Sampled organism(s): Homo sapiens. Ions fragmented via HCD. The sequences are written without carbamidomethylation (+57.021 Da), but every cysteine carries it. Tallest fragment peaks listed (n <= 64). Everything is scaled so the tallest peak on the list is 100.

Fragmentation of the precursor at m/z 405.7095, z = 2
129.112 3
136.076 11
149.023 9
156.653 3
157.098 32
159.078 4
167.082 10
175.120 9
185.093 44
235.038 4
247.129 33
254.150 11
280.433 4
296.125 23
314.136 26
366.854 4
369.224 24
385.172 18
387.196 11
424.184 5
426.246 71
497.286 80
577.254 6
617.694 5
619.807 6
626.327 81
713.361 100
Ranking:
- PSEAGPPR (near certain, 99%)
Mods: none
Error: +1.6 ppm
Cleavages seen: 6 of 7
Order taken from the database: none
Matched peaks: a2 at 157.098, b2-H2O at 167.082, y1 at 175.120, b2 at 185.093, b3-H2O at 296.125, b3 at 314.136, y3 at 369.224, b4 at 385.172, b5-H2O at 424.184, y4 at 426.246, y5 at 497.286, y6 at 626.327, y7 at 713.361